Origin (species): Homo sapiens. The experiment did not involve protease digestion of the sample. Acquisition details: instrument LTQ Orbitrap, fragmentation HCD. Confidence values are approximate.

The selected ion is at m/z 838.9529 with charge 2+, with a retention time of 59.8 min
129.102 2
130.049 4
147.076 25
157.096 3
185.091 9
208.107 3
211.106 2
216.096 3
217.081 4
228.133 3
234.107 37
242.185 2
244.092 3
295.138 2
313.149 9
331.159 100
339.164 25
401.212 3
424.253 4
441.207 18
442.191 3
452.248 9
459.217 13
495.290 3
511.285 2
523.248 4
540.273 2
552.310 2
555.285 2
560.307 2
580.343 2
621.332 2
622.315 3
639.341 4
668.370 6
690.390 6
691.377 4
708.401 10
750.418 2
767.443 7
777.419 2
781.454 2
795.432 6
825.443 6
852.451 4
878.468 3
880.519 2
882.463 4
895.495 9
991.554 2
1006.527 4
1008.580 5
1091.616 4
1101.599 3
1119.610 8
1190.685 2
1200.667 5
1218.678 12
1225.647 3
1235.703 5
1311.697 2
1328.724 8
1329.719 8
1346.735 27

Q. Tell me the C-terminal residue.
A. Glutamine, symbol Q.

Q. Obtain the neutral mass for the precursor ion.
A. Subtract 1.00728 from the m/z and multiply the result by 2: 1675.891 Da.

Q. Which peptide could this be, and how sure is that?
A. [Gln->pyro-Glu]-QVQLQQSGPGLVKPSQ
Match confidence: probable
Alternative assignments: nothing close

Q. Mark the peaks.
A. 130.049 = y_1-17, 147.076 = y_1, 157.096 = internal PS-28, 185.091 = internal PS, 211.106 = b_2, 216.096 = y_2-18, 217.081 = y_2-17, 228.133 = internal VQ, 234.107 = y_2, 313.149 = y_3-18, 331.159 = y_3, 339.164 = b_3, 424.253 = a_4, 452.248 = b_4, 1225.647 = y_12, 1328.724 = b_13-18, 1329.719 = b_13-17, 1346.735 = b_13

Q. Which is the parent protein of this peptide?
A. Immunoglobulin heavy variable 6-1 (IGHV6-1, A0A0B4J1U7), residues 21 to 36.

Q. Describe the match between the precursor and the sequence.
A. The expected m/z is 838.9519, making the error +1.1 ppm.